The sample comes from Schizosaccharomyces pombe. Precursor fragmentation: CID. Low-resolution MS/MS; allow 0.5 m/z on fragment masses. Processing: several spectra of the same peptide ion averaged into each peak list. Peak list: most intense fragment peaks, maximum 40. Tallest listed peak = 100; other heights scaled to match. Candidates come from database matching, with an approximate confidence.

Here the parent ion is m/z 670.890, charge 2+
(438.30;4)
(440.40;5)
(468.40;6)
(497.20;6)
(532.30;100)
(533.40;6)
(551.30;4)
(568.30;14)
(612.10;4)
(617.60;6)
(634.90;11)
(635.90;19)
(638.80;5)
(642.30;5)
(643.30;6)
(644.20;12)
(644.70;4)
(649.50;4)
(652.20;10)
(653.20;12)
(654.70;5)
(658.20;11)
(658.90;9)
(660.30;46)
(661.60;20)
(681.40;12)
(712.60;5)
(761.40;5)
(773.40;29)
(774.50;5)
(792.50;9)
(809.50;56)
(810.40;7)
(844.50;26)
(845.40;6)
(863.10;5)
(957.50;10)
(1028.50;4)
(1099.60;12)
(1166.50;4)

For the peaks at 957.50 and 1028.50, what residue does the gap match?
The separation is 71.00, consistent with alanine (A) at residue mass 71.04.

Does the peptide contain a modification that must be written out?
Yes; oxidation on M11.

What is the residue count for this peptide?
12 residues long.

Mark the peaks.
| m/z | ion |
|---|---|
| 497.20 | b(5) |
| 532.30 | y(4) |
| 533.40 | y(4) M+1 |
| 551.30 | b(6)-NH3 |
| 568.30 | b(6) |
| 642.30 | y(5)-H2O |
| 643.30 | y(5)-NH3 |
| 660.30 | y(5) |
| 681.40 | b(7) |
| 773.40 | y(6) |
| 774.50 | y(6) M+1 |
| 792.50 | b(8)-NH3 |
| 809.50 | b(8) |
| 810.40 | b(8) M+1 |
| 844.50 | y(7) |
| 845.40 | y(7) M+1 |
| 957.50 | y(8) |
| 1028.50 | y(9) |
| 1099.60 | y(10) |
| 1166.50 | b(11) |

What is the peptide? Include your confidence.
1. IQAALALQPLM(+15.99)R (confidence 99%)